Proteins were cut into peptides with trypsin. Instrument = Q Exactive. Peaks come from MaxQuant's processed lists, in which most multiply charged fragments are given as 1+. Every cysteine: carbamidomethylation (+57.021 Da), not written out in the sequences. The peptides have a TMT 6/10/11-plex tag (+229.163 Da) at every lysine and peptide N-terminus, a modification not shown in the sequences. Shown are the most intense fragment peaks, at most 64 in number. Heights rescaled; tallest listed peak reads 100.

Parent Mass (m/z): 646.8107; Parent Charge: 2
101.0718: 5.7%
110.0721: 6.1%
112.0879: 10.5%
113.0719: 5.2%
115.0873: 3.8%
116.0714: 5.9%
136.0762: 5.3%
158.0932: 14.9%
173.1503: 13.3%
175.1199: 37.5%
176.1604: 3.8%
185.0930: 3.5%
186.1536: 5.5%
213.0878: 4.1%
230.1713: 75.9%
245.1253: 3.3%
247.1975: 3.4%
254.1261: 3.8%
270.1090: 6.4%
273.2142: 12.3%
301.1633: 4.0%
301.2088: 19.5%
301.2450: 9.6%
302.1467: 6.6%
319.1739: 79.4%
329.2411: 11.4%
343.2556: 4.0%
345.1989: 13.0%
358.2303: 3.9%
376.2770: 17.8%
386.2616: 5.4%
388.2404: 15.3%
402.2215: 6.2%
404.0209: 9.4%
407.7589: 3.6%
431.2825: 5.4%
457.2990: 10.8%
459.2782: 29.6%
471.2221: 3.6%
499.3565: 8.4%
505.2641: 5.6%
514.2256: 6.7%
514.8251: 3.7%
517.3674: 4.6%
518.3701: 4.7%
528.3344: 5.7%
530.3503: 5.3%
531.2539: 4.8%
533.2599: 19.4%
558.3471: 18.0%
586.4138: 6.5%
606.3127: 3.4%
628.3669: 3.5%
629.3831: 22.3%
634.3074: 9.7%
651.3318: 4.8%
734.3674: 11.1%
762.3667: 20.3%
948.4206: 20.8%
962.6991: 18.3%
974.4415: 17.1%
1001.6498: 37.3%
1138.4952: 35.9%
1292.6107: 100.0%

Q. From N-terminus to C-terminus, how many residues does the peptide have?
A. A total of 10 residues.

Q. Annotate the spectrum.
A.
y1	175.1199
y3	319.1739
y5	531.2539
y9	948.4206
b1	345.1989
b2	402.2215
b3	533.2599
b4	634.3074
b5	762.3667
b7	974.4415
y1-NH3	158.0932
y2-NH3	245.1253
y3-H2O	301.1633
y3-NH3	302.1467
y5-NH3	514.2256
a3	505.2641
a4	606.3127
a5	734.3674
prec	1292.6107
internal PDG	270.1090
imm Q	101.0718
imm R-NH3	112.0879
tag ion	230.1713

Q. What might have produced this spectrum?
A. {"DGMTQPDGSR": "high"}

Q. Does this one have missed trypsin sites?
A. None.

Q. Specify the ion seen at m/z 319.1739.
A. m/z 319.1739 is assigned as y3, that is, the last 3 residues (GSR), charge 1+.

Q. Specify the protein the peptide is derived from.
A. Imidazole glycerol phosphate synthase subunit HisH (hisH, A0AAE6DHJ5), residues 119 to 128.